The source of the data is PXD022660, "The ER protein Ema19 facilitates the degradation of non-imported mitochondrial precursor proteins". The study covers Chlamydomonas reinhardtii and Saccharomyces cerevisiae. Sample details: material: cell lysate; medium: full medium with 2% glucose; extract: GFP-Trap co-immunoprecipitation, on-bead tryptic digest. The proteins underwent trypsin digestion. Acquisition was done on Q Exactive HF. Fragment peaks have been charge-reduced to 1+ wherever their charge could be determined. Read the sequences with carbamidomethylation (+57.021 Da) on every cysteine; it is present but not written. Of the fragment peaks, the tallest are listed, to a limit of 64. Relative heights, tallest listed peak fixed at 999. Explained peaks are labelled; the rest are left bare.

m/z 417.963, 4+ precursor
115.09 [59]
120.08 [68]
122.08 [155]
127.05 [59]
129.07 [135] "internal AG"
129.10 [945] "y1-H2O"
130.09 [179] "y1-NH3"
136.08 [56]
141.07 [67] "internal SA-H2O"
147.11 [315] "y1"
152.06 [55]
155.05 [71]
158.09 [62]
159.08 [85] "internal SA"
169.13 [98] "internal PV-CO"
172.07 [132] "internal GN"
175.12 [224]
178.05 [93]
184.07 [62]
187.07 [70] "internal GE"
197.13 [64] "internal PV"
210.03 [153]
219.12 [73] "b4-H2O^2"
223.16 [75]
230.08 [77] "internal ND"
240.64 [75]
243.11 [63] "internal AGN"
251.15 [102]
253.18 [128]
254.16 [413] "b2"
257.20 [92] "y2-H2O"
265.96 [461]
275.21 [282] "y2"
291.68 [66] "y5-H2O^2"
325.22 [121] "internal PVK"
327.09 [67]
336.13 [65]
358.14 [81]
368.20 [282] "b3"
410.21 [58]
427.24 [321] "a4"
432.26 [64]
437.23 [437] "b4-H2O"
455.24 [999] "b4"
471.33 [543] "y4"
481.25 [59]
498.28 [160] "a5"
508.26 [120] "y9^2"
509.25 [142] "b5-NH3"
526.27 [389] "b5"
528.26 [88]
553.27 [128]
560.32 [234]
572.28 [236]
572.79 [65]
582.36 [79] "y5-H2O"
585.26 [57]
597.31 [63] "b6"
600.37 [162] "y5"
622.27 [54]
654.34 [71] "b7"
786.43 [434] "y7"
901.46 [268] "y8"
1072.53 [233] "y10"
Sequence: RPNSAAGNDGEEPVKK 99%
Chemical formula: C68H113N23O26
Theoretical neutral mass: 1667.8227 Da
Protein: Nucleolar protein 6 (NOP6, Q07623)
Taxon: Saccharomyces cerevisiae